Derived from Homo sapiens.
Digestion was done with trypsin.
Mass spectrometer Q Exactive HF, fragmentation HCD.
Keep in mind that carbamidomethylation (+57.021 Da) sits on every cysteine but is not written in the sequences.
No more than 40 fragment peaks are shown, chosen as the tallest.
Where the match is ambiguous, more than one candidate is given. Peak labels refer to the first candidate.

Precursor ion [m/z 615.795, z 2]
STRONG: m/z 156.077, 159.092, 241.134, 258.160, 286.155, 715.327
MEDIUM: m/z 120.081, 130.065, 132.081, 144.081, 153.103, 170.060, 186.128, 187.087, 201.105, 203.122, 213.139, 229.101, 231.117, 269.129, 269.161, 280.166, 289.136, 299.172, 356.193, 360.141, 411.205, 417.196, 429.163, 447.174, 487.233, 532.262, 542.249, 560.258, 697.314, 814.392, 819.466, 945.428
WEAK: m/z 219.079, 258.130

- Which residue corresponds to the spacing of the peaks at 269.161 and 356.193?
  The residue matching the gap of 87.032 is serine (S), residue mass 87.032.

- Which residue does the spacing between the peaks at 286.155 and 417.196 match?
  The residue matching the gap of 131.041 is methionine (M), residue mass 131.040.

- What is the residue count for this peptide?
  10 amino acid residues.

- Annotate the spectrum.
  258.16 = a2 | 286.16 = b2 | 156.08 = y1 | 715.33 = y6 | 159.09 = Imm-W | 229.10 = PM internal | 447.17 = PMMS internal | 417.20 = b3 | 356.19 = y3 | 269.16 = y2 | 487.23 = y4 | 360.14 = PMM internal | 560.26 = PMMSL internal | 201.11 = PM-CO internal | 203.12 = VM-CO internal | 945.43 = y8 | 231.12 = VM internal | 697.31 = y6-H2O | 814.39 = y7 | 219.08 = MS internal

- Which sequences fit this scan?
  #1 WVMVPMMSLH | 99%

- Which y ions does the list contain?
  y1, y2, y3, y4, y6, y7 and y8.